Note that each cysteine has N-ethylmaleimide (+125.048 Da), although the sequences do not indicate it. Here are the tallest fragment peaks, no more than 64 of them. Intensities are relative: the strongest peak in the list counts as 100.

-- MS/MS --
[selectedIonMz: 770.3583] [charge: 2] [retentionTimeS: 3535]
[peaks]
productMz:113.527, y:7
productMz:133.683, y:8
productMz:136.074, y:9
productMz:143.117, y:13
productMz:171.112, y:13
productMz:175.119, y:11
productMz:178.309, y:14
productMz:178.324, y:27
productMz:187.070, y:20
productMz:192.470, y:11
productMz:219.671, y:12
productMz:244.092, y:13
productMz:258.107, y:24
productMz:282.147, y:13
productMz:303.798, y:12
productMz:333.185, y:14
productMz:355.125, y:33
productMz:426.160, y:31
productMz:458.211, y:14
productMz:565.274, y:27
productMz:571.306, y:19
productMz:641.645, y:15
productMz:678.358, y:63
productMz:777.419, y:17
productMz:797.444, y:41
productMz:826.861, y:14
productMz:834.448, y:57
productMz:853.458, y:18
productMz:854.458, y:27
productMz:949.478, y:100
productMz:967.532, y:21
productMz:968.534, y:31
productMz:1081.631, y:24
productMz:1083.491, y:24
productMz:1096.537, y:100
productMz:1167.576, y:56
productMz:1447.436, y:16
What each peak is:
y1: 175.119
y3: 333.185
y5: 565.274
y6: 678.358
y7: 777.419
y8: 834.448
y9: 949.478
y10: 1096.537
y11: 1167.576
b2: 187.070
b3: 244.092
b4-H2O: 355.125
b5-H2O: 426.160
int. GEA: 258.107
Ranking:
- EGGEAFDGVIMTSAR	0.99
Mods: none
Calculated mass: 1538.7035 Da
Explained intensity: 58%
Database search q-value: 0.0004
Taxon: Rhodotorula toruloides
Precursor neutral mass: 1538.702 Da

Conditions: Species in the dataset: Yarrowia lipolytica and Rhodotorula toruloides. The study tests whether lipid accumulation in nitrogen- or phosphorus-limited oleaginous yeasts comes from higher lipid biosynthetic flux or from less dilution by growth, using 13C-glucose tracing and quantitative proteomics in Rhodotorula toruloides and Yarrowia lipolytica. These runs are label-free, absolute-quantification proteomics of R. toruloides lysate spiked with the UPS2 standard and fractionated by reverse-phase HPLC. The digest was prepared with trypsin. The data were collected using HCD fragmentation.